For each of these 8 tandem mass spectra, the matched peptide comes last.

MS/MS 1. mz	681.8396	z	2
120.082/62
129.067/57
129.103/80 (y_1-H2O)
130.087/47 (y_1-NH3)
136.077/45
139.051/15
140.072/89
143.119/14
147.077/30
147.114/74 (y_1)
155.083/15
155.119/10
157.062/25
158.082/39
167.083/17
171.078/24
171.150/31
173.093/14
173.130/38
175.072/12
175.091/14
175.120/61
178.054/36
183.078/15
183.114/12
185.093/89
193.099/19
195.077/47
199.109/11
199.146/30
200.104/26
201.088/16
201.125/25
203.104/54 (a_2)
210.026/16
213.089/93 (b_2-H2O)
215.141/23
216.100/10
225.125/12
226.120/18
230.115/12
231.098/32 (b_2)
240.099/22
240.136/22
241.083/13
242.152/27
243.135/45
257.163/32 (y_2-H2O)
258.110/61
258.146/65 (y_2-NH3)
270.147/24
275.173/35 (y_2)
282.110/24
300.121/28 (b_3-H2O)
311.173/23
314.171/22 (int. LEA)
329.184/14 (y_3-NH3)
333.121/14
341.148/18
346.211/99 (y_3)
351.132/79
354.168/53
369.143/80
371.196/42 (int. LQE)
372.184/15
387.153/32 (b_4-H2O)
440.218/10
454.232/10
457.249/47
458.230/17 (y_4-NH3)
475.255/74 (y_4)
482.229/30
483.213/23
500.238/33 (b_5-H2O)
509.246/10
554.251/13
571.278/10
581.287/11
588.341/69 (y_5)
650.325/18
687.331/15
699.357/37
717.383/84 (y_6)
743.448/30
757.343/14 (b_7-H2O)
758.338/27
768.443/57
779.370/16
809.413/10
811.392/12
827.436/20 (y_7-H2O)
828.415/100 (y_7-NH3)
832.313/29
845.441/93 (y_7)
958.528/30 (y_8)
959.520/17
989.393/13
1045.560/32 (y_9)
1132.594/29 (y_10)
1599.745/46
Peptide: ETSSLQELEAQK, 99%
Monoisotopic mass: 1361.6674 Da
Protein's organism: Homo sapiens

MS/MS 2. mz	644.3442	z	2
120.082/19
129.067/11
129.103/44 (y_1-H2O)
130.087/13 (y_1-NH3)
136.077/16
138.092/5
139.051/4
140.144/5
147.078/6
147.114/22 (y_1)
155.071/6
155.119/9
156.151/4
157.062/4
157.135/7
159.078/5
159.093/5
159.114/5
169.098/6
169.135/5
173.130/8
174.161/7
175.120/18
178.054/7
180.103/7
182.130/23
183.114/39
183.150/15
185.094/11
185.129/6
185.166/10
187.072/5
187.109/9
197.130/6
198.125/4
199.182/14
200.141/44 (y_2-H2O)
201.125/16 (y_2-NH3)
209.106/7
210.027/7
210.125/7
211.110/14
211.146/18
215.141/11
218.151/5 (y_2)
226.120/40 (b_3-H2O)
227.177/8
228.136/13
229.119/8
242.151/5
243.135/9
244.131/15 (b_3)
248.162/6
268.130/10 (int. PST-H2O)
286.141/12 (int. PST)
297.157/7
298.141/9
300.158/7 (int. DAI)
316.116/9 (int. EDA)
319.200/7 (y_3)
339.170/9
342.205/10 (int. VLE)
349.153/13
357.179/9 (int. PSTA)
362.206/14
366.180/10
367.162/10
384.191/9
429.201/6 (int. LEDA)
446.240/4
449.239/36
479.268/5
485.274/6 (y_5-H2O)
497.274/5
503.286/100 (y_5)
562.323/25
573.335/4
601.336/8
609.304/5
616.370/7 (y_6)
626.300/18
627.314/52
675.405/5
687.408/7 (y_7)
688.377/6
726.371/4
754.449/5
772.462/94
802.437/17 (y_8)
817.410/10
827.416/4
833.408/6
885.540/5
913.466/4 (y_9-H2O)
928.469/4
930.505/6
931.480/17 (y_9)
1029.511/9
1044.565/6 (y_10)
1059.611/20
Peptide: GSVLEDAIPSTAK, 99%
Monoisotopic mass: 1286.6718 Da
Protein's organism: Homo sapiens

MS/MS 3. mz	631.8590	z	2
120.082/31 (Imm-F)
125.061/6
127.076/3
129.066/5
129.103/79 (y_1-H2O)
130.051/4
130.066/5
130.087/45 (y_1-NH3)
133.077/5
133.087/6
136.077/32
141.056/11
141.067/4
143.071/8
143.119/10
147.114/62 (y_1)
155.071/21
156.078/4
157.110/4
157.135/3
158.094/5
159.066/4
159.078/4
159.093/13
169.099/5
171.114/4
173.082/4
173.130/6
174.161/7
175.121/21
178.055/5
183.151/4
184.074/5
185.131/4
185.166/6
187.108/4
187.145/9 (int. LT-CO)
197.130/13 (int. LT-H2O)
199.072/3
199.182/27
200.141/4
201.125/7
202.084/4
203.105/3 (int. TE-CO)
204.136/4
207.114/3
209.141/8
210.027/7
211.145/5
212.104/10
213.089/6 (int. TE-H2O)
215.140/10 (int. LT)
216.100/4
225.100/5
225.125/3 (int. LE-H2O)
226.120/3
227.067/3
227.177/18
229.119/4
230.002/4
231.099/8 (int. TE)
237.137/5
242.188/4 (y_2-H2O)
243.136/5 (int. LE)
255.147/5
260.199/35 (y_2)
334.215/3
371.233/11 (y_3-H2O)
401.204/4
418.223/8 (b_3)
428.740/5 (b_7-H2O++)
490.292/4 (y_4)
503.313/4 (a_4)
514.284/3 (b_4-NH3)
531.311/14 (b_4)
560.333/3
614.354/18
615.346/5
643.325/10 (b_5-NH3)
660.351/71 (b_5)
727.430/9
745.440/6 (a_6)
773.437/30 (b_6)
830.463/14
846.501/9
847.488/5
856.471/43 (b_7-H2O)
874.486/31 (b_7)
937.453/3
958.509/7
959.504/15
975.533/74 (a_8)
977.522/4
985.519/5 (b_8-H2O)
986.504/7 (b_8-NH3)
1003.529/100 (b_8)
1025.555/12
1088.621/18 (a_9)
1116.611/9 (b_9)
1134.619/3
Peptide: RNFLELTELK, 99%
Monoisotopic mass: 1261.7030 Da
Protein's organism: Homo sapiens

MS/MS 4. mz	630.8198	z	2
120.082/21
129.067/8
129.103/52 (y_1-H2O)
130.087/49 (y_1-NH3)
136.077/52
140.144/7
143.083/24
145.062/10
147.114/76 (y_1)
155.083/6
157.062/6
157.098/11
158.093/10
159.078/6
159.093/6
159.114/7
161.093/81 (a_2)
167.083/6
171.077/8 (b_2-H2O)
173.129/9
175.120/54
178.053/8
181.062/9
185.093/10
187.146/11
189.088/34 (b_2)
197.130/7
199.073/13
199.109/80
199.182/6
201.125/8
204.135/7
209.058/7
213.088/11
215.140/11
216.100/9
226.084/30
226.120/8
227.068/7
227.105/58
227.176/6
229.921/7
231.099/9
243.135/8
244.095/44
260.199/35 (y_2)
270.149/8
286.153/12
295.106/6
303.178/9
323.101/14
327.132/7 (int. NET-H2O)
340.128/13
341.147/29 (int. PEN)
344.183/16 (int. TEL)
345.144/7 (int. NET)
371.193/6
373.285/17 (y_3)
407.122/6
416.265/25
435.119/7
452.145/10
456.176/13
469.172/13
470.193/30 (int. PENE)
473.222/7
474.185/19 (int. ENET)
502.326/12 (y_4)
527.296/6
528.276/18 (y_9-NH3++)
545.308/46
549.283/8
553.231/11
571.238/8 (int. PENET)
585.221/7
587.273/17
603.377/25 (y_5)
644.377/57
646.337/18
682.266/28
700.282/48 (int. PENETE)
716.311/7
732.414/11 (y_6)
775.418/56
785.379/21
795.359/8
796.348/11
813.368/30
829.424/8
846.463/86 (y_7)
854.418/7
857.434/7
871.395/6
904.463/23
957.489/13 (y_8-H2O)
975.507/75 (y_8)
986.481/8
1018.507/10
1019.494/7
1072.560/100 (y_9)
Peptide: TSPENETELIK, 99%
Monoisotopic mass: 1259.6245 Da
Protein's organism: Homo sapiens

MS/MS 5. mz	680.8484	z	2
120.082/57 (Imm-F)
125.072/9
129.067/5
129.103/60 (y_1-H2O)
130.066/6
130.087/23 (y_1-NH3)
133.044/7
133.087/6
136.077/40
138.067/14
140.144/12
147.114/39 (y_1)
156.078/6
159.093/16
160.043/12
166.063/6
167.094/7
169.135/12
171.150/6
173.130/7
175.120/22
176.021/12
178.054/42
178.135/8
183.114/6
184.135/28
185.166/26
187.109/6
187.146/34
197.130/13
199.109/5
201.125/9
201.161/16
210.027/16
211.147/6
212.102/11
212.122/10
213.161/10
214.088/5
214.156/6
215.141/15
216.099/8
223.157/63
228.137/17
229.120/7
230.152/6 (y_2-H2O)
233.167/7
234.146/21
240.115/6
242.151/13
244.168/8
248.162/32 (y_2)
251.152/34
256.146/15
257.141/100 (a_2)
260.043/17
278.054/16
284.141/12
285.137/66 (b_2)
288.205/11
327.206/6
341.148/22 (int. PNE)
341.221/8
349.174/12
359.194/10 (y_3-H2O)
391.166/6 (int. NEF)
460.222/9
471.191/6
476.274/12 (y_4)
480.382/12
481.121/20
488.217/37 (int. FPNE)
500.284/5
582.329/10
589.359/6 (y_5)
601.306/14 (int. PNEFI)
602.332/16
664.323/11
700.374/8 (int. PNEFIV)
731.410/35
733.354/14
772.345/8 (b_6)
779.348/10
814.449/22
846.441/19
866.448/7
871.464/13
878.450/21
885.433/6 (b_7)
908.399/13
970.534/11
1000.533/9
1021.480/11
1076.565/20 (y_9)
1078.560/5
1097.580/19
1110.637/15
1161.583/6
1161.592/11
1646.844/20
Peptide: HFPNEFIVETK, 99%
Monoisotopic mass: 1359.6823 Da
Protein's organism: Homo sapiens

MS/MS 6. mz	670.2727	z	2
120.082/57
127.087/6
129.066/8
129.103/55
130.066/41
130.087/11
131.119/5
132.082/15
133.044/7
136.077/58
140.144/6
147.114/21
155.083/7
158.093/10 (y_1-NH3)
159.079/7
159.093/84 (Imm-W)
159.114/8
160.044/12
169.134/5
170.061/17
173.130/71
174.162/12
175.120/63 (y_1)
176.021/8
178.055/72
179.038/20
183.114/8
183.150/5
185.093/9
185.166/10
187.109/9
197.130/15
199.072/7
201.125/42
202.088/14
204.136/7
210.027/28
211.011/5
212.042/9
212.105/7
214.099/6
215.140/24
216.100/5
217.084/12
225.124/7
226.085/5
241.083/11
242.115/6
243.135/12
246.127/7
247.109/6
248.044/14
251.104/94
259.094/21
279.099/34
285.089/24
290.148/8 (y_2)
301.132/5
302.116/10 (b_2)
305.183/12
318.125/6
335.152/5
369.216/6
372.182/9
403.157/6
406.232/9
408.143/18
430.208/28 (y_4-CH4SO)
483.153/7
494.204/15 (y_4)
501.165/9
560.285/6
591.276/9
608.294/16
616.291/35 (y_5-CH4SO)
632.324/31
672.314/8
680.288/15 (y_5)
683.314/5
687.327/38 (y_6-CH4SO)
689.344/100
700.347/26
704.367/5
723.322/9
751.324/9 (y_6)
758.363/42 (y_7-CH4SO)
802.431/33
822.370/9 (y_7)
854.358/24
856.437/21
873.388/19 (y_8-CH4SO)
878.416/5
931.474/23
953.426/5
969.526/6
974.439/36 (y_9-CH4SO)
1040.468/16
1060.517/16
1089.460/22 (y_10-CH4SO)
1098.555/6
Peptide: WDTDAAWGM[+15.9949]DR, 90%
Monoisotopic mass: 1338.5299 Da
Protein's organism: Homo sapiens

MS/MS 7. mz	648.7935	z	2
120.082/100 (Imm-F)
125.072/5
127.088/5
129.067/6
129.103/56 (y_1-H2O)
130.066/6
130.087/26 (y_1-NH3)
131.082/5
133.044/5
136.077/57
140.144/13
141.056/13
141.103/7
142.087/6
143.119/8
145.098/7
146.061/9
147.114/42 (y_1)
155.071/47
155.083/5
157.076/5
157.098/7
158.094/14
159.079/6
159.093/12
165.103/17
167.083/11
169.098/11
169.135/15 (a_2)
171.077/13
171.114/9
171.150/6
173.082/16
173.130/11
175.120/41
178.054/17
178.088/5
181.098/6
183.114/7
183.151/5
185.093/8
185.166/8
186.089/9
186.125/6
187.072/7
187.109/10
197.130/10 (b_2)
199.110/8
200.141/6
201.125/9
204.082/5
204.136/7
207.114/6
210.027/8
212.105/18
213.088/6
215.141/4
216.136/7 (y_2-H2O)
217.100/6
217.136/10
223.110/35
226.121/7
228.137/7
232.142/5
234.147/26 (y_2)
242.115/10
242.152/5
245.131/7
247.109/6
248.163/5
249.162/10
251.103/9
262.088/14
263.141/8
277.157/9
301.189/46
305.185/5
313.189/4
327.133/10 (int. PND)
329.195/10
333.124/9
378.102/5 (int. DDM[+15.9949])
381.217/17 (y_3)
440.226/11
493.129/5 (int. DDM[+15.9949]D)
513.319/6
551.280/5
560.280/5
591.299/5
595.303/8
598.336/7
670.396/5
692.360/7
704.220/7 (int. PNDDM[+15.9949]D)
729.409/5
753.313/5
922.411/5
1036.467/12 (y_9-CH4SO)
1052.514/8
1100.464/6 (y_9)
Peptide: VPNDDM[+15.9949]DIFSK, 90%
Monoisotopic mass: 1295.5704 Da
Protein's organism: Homo sapiens

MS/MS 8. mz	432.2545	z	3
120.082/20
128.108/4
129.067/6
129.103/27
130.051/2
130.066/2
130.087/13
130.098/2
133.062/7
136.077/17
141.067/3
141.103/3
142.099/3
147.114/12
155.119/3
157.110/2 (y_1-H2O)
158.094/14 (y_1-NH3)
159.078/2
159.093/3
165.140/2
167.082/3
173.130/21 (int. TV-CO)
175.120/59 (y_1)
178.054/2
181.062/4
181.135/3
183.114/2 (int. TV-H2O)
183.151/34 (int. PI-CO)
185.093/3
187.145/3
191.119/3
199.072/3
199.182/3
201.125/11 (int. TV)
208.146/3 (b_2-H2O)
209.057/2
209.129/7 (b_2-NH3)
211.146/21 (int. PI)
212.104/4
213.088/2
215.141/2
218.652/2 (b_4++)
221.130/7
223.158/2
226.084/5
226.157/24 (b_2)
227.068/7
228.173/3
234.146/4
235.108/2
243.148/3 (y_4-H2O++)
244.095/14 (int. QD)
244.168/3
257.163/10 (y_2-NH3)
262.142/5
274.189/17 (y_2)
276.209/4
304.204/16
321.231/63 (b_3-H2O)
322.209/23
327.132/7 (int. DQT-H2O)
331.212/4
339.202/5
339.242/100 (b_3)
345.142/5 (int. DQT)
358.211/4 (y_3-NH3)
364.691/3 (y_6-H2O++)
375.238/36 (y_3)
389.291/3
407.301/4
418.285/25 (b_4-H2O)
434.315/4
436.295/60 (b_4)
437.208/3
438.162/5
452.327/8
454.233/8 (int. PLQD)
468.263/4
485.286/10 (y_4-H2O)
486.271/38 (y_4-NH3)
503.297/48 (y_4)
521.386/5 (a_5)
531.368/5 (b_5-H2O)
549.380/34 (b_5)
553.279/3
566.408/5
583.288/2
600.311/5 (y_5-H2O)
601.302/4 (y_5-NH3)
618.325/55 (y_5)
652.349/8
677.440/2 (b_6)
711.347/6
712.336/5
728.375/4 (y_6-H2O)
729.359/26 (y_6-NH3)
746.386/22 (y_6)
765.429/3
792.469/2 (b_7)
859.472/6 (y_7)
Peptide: KPIPLQDQTVR, 99%
Monoisotopic mass: 1293.7405 Da
Protein's organism: Homo sapiens

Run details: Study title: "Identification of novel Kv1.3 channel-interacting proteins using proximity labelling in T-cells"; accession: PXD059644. The sample analysed here came from Homo sapiens. Proximity-labelling proteomics to find proteins interacting with the Kv1.3 potassium channel in Jurkat T cells. TurboID was fused to the N or C terminus of Kv1.3, or to a C-terminal fusion lacking the PDZ-binding motif, and stably expressed. Biotinylated proteins (streptavidin pull-down) and whole-cell proteomes were compared with untransduced control cells (n=3 per group). Protease used: trypsin. Acquisition was done on Q Exactive. The peak lists were processed by MaxQuant, which moves fragments of known charge to their 1+ m/z.